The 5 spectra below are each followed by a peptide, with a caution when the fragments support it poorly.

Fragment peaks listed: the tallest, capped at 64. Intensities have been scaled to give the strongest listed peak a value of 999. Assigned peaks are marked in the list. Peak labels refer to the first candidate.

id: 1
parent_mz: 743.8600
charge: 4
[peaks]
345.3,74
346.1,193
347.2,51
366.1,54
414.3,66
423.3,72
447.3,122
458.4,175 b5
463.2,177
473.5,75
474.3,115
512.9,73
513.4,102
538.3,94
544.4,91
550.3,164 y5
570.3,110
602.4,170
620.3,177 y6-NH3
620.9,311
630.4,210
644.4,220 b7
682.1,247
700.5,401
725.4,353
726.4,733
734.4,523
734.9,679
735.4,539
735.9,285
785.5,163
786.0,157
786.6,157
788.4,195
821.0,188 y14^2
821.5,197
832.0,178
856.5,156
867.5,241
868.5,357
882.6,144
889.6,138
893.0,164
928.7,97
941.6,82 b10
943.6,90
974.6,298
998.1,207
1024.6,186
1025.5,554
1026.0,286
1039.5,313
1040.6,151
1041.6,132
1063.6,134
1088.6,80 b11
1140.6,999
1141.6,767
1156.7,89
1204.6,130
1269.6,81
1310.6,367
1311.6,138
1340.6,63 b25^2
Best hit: TSAPTSVPLSFDEEIRM[Oxidation]LEESSGQAFK
Probability correct: 90%
Mods: oxidation on M17 | Intensity explained: 8% | Cleavages seen: 7 of 26 | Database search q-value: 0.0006

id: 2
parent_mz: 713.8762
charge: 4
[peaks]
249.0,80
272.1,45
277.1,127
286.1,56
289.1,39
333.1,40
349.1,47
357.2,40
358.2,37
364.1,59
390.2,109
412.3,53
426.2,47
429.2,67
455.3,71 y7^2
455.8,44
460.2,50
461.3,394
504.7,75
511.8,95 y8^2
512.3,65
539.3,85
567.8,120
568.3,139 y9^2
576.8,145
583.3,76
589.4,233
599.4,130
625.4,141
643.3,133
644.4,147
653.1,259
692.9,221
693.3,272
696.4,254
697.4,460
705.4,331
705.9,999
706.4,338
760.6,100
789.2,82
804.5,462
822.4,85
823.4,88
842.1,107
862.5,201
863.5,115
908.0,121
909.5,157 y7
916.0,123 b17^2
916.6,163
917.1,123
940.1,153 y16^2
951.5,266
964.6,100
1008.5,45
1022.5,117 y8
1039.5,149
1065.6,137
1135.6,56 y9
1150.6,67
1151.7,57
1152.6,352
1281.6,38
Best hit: INGFRTGVEGSQDQDLLLRC[Carbamidomethyl]LPHVK
Probability correct: 60%

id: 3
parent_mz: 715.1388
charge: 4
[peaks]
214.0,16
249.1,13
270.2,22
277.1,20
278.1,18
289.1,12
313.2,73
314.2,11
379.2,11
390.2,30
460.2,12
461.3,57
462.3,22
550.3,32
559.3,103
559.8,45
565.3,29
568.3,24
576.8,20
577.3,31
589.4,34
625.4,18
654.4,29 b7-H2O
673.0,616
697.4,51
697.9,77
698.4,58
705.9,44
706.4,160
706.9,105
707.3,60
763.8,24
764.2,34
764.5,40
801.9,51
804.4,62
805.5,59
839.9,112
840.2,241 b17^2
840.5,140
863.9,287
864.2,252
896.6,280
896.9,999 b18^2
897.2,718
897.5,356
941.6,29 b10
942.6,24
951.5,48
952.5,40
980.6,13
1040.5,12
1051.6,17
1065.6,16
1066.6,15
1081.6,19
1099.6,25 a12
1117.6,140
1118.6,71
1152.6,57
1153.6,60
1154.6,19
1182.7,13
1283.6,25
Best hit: IMLAAATGVLVSMAAMFLAARFMTLTR
Probability correct: 90%
Mods: none | Intensity explained: 22% | Cleavages seen: 3 of 26 | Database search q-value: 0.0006

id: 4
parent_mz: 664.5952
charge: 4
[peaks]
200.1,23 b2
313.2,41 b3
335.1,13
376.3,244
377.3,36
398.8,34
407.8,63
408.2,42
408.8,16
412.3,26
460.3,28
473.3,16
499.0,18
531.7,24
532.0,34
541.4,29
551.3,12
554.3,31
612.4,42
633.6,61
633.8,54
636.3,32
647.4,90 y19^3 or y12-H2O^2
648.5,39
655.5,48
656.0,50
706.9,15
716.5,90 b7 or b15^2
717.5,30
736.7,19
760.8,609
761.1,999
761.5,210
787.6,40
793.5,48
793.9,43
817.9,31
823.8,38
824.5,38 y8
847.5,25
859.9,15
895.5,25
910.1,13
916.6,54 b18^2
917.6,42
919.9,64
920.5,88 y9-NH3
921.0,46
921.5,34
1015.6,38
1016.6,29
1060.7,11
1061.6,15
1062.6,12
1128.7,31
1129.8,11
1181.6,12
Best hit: AQIAGFQIAGKTGTSRMIGPDGTYSK
Probability correct: 90%
Mods: none | Intensity explained: 11% | Cleavages seen: 3 of 25 | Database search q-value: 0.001

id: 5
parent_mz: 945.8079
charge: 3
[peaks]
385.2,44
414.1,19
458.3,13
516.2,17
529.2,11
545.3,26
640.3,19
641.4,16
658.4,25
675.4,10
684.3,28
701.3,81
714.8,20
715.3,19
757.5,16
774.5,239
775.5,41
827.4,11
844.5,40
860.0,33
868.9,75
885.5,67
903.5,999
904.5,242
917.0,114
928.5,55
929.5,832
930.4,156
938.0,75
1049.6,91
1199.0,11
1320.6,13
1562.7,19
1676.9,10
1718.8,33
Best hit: none found

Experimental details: Digested with trypsin. The mass spectrometer used for acquisition was LTQ Orbitrap Elite. Expect fragment mass errors of up to 0.5 m/z.